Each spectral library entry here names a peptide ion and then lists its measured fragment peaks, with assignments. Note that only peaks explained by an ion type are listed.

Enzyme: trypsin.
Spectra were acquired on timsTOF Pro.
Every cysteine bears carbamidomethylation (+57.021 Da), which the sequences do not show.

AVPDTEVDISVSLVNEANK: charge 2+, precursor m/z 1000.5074
314.134 2 internal PDT
443.174 5 internal PDTE
461.233 1 y4
542.241 5 internal PDTEV
575.273 4 y5
613.281 5 b6
657.268 4 internal PDTEVD
674.341 5 y6
712.345 6 b7
787.425 3 y7
874.457 6 y8
973.528 4 y9
1060.557 9 y10
1173.645 2 y11
1288.673 3 y12
1811.906 6 y17-H2O
1829.905 100 y17
Estimated confidence: 0.99